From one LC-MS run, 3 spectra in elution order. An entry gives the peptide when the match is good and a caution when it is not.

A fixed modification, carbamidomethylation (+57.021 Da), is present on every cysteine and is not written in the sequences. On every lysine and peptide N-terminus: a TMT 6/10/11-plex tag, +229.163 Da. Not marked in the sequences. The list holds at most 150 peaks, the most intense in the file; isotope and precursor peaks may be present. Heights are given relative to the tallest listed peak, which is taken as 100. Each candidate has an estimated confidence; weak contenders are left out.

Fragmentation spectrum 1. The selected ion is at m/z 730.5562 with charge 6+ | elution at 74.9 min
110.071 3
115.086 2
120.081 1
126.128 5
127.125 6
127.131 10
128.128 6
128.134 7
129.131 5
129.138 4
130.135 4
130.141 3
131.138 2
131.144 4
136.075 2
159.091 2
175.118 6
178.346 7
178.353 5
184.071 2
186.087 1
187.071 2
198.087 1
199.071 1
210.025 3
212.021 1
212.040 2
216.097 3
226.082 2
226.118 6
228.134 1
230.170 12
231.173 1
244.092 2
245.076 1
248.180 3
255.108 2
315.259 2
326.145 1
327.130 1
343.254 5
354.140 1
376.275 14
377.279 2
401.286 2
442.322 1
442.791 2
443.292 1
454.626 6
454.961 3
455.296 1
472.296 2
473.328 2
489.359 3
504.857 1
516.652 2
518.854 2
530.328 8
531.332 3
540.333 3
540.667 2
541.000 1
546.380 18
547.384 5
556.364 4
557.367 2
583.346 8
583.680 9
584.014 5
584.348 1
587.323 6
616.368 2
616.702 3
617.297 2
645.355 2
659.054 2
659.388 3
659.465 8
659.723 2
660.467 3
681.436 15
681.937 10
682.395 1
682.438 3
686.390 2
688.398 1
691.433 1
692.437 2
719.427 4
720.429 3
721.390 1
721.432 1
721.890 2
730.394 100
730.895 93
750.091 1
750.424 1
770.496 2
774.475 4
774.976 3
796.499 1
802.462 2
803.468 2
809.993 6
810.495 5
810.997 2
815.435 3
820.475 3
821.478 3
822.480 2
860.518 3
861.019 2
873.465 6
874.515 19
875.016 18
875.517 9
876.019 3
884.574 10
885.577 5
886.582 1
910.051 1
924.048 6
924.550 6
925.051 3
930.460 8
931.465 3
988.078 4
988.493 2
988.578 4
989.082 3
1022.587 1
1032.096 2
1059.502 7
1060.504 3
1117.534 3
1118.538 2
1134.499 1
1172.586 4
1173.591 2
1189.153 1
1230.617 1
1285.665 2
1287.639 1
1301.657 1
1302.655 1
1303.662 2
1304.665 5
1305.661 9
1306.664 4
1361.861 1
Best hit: RKPPVPLDWAEVQSQGEETNASDQQNEPQLGLK via the M+2 peak, 0.55 or RKPPVPLDWAEVQSQGEETN[+0.9840]ASDQQNEPQLGLK via the M+1 peak, 0.10 or RKPPVPLDWAEVQSQ[+0.9840]GEETNASDQQNEPQLGLK via the M+1 peak, 0.10 or RKPPVPLDWAEVQSQGEETNASDQQN[+0.9840]EPQLGLK via the M+1 peak, 0.05
The extra dalton could be deamidation or an isotope peak.
Annotation for the first candidate:
376.275,y1
489.359,y2
546.380,y3
659.465,y4
884.574,y6
442.791,y6^2
518.854,b5^2
1361.861,b8
681.436,b8^2
454.626,b8^3
774.475,b9^2
516.652,b9^3
809.993,b10^2
540.333,b10^3
874.515,b11^2
583.346,b11^3
924.048,b12^2
616.368,b12^3
988.078,b13^2
659.054,b13^3
770.496,y5-NH3
1022.587,b14-H2O^2
159.091,imm(W)
230.170,cleaved tag
126.128,tag reporter
127.125,tag reporter
127.131,tag reporter
128.128,tag reporter
128.134,tag reporter
129.131,tag reporter
129.138,tag reporter
130.135,tag reporter
130.141,tag reporter
131.138,tag reporter
131.144,tag reporter
231.173,cleaved tag M+1
377.279,y1 M+1
443.292,y6^2 M+1
454.961,b8^3 M+1
455.296,b8^3 M+2
540.667,b10^3 M+1
541.000,b10^3 M+2
547.384,y3 M+1
583.680,b11^3 M+1
584.014,b11^3 M+2
584.348,b11^3 M+3
616.702,b12^3 M+1
659.388,b13^3 M+1
659.723,b13^3 M+2
660.467,y4 M+1
681.937,b8^2 M+1
682.438,b8^2 M+2
774.976,b9^2 M+1
810.495,b10^2 M+1
810.997,b10^2 M+2
875.016,b11^2 M+1
875.517,b11^2 M+2
876.019,b11^2 M+3
885.577,y6 M+1
886.582,y6 M+2
924.550,b12^2 M+1
925.051,b12^2 M+2
988.578,b13^2 M+1
989.082,b13^2 M+2

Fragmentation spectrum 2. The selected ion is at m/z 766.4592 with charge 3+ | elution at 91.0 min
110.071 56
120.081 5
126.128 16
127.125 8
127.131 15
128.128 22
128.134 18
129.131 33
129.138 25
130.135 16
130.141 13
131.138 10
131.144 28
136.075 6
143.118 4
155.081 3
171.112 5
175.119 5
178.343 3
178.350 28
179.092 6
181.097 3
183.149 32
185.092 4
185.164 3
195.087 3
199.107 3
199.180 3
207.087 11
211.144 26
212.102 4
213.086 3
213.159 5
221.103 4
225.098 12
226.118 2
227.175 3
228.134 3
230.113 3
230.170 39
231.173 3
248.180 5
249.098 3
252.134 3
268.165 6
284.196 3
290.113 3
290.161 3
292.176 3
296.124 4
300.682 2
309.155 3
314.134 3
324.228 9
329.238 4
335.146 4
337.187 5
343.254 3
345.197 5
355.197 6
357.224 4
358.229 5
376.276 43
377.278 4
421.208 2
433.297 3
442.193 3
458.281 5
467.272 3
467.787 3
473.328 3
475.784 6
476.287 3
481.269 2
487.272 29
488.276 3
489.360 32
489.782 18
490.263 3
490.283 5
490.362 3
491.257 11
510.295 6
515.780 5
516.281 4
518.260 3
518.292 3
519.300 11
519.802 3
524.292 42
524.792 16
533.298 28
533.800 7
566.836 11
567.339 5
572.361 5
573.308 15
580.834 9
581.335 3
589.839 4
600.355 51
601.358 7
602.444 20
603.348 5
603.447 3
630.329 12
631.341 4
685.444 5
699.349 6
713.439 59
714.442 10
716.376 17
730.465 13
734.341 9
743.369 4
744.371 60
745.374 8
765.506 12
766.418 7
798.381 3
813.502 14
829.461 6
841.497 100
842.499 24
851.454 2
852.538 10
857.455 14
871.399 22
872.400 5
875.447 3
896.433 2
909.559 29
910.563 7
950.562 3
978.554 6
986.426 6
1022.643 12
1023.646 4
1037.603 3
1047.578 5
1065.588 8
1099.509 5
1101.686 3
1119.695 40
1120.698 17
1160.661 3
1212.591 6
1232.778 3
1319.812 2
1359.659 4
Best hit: QELLQHSLPLGSYLLK, 0.99
Residues whose order the peaks leave open: S12-Y13
Annotation:
376.276,y1
489.360,y2
602.444,y3
852.538,y5
909.559,y6
1022.643,y7
1119.695,y8
1232.778,y9
1319.812,y10
358.229,b1
487.272,b2
600.355,b3
713.439,b4
841.497,b5
978.554,b6
489.782,b6^2
1065.588,b7
533.298,b7^2
589.839,b8^2
1101.686,y8-H2O
481.269,b6-NH3^2
1047.578,b7-H2O
524.292,b7-H2O^2
1160.661,b8-H2O
580.834,b8-H2O^2
572.361,a3
685.444,a4
813.502,a5
950.562,a6
143.118,int(LG-CO)
171.112,int(LG)
183.149,int(LP-CO)
199.180,int(LL-CO)
207.087,int(HS-H2O)
211.144,int(LP)
225.098,int(HS)
227.175,int(LL)
268.165,int(PLG)
324.228,int(LPL)
355.197,int(PLGS)
421.208,int(LGSY)
518.260,int(PLGSY)
631.341,int(PLGSYL)
110.071,imm(H)
136.075,imm(Y)
230.170,cleaved tag
126.128,tag reporter
127.125,tag reporter
127.131,tag reporter
128.128,tag reporter
128.134,tag reporter
129.131,tag reporter
129.138,tag reporter
130.135,tag reporter
130.141,tag reporter
131.138,tag reporter
131.144,tag reporter
231.173,cleaved tag M+1
377.278,y1 M+1
488.276,b2 M+1
490.283,b6^2 M+1
524.792,b7-H2O^2 M+1
533.800,b7^2 M+1
581.335,b8-H2O^2 M+1
601.358,b3 M+1
603.447,y3 M+1
714.442,b4 M+1
842.499,b5 M+1
910.563,y6 M+1
1023.646,y7 M+1
1120.698,y8 M+1

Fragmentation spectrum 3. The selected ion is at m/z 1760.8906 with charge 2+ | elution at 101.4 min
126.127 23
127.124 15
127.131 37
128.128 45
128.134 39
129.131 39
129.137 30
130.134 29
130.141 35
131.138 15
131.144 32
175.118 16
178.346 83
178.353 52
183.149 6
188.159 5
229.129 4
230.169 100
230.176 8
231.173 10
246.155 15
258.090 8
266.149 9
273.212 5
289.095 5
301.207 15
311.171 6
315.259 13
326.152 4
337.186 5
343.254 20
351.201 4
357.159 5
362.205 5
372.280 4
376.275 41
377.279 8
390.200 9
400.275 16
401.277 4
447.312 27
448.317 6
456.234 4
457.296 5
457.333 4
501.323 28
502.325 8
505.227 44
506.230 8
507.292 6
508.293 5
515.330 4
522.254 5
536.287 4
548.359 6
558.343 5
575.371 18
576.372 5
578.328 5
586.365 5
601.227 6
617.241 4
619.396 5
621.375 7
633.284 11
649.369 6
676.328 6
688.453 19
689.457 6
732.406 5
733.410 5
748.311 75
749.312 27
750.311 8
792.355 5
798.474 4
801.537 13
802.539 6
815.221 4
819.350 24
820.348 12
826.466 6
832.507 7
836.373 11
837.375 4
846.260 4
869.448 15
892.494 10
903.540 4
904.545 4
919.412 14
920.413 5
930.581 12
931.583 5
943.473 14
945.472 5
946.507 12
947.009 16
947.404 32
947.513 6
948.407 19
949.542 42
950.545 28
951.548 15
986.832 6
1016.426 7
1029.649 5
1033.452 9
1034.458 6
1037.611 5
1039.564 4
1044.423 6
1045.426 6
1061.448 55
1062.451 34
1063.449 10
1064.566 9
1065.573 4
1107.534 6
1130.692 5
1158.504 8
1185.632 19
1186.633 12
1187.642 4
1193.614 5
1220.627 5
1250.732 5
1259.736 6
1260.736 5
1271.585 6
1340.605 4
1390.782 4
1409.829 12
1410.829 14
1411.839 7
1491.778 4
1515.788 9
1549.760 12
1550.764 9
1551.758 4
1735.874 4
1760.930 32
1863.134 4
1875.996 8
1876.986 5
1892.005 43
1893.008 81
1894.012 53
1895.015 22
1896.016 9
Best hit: CDQDAQNPLSAGLQGACLMETVELLQAK via the M+2 peak, 0.98
Residues whose order the peaks leave open: S10-L18
Annotation:
376.275,y1
447.312,y2
575.371,y3
688.453,y4
801.537,y5
930.581,y6
1029.649,y7
1130.692,y8
1259.736,y9
1390.782,y10
390.200,b1
505.227,b2
633.284,b3
748.311,b4
819.350,b5
947.404,b6
1061.448,b7
1158.504,b8
1271.585,b9
558.343,y3-NH3
1044.423,b7-NH3
1340.605,b10-H2O
362.205,a1
919.412,a6
1033.452,a7
289.095,int(GAC)
230.169,cleaved tag
126.127,tag reporter
127.124,tag reporter
127.131,tag reporter
128.128,tag reporter
128.134,tag reporter
129.131,tag reporter
129.137,tag reporter
130.134,tag reporter
130.141,tag reporter
131.138,tag reporter
131.144,tag reporter
231.173,cleaved tag M+1
377.279,y1 M+1
448.317,y2 M+1
506.230,b2 M+1
576.372,y3 M+1
689.457,y4 M+1
749.312,b4 M+1
750.311,b4 M+2
802.539,y5 M+1
820.348,b5 M+1
920.413,a6 M+1
931.583,y6 M+1
948.407,b6 M+1
1034.458,a7 M+1
1045.426,b7-NH3 M+1
1062.451,b7 M+1
1063.449,b7 M+2
1260.736,y9 M+1

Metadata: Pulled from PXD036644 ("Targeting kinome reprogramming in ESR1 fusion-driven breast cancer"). Species listed for the study: Homo sapiens and Mus musculus. The study profiles proteome, phosphoproteome and enriched kinome of estrogen receptor-positive breast cancer patient-derived xenograft tumors, including ESR1 fusion-driven models, to find kinase reprogramming that could be targeted. Tumors were compared in multiplexed TMT experiments with deep fractionation and by targeted kinobead assays. The sample: material: patient-derived xenograft tumor; clinical group: ER-positive breast cancer; fraction: 05. Proteolysis: trypsin. Acquisition details: instrument LTQ Orbitrap, fragmentation HCD.